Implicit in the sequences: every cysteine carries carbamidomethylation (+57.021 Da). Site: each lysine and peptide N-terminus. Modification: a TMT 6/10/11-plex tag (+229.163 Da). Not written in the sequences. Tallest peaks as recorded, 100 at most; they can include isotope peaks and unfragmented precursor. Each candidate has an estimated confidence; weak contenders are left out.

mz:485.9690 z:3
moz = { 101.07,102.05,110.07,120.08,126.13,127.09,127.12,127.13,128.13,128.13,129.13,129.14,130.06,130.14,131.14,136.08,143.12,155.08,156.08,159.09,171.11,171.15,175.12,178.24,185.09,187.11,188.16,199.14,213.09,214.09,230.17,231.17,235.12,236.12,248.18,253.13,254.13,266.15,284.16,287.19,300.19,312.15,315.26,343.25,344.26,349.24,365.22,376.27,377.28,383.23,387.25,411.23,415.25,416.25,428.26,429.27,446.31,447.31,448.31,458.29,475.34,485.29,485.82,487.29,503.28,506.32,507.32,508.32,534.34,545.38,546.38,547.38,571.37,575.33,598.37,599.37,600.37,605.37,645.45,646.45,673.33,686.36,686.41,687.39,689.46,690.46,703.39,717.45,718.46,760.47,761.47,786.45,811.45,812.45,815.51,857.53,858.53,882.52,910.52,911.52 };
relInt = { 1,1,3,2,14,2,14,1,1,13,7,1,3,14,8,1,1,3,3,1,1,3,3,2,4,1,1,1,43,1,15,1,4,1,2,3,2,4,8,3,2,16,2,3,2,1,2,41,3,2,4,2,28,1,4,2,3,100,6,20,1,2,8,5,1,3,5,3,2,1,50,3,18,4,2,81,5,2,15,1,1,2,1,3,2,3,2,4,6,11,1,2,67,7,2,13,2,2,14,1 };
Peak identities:
- 376.27: y1
- 447.31: y2
- 546.38: y3
- 645.45: y4
- 760.47: y5
- 857.53: y6
- 287.19: b1
- 415.25: b2
- 599.37: b4
- 811.45: b6
- 910.52: b7
- 387.25: a2
- 458.29: a3
- 571.37: a4
- 882.52: a7
- 143.12: int. VA-CO
- 171.11: int. VA
- 171.15: int. VV-CO
- 185.09: int. PD-CO
- 199.14: int. VV
- 213.09: int. PD
- 312.15: int. PDV
- 101.07: imm. Q
- 230.17: tag ion
- 126.13: reporter
- 127.12: reporter
- 127.13: reporter
- 128.13: reporter
- 128.13: reporter
- 129.13: reporter
- 129.14: reporter
- 130.14: reporter
- 131.14: reporter
- 214.09: int. PD M+1
- 231.17: tag ion M+1
- 377.28: y1 M+1
- 416.25: b2 M+1
- 448.31: y2 M+1
- 547.38: y3 M+1
- 600.37: b4 M+1
- 646.45: y4 M+1
- 761.47: y5 M+1
- 812.45: b6 M+1
- 858.53: y6 M+1
- 911.52: b7 M+1
Leading candidate: GQALPDVVAK
Chance of being right: 99%
Not ruled out: n/a
Mods: only the fixed ones
Chemical formula: C60[13C]8H116N14[15N]2O18
Theoretical neutral mass: 1454.8863 Da
Precursor error: -0.7 ppm
Intensity explained: 83%
Bonds covered: 8 of 9
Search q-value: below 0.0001
Organism: Felis catus
Precursor neutral mass: 1454.885 Da
Residues the ladder does not order: A3-L4

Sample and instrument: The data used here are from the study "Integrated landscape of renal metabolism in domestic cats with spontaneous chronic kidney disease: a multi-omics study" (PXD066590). The analysed material came from Felis catus. The sample: material: kidney cortex. The protease used was trypsin. The instrument was Orbitrap Fusion Lumos.